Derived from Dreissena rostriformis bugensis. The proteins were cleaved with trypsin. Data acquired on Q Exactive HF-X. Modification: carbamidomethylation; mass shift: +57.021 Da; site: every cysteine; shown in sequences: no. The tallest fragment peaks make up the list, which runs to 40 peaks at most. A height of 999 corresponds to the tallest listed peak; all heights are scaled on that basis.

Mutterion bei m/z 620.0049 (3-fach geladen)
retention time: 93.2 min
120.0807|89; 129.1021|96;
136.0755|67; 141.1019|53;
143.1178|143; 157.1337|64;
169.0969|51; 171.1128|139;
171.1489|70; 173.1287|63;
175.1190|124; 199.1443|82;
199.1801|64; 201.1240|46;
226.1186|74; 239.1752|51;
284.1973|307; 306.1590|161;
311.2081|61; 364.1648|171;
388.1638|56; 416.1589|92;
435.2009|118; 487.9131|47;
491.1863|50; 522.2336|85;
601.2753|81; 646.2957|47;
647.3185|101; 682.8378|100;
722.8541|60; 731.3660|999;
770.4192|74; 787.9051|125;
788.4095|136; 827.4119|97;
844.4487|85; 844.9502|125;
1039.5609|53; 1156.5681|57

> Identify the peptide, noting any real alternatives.
  GIIIPAGITYGRPNEMR [0.99]

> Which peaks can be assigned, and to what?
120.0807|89 n/a; 129.1021|96 n/a;
136.0755|67 immonium Y; 141.1019|53 int. PA-CO;
143.1178|143 a2; 157.1337|64 n/a;
169.0969|51 int. PA; 171.1128|139 b2;
171.1489|70 n/a; 173.1287|63 n/a;
175.1190|124 y1; 199.1443|82 n/a;
199.1801|64 n/a; 201.1240|46 n/a;
226.1186|74 int. PAG; 239.1752|51 n/a;
284.1973|307 b3; 306.1590|161 y2;
311.2081|61 n/a; 364.1648|171 n/a;
388.1638|56 n/a; 416.1589|92 n/a;
435.2009|118 y3; 487.9131|47 n/a;
491.1863|50 n/a; 522.2336|85 n/a;
601.2753|81 n/a; 646.2957|47 y5;
647.3185|101 y11++; 682.8378|100 y12++;
722.8541|60 y13-NH3++; 731.3660|999 y13++;
770.4192|74 n/a; 787.9051|125 y14++;
788.4095|136 y14++ iso1; 827.4119|97 n/a;
844.4487|85 y15++; 844.9502|125 y15++ iso1;
1039.5609|53 n/a; 1156.5681|57 n/a

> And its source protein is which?
Cilia- and flagella-associated protein 77 (DPMN_148602, A0A9D4FB65, Dreissena polymorpha), residues 45 to 61.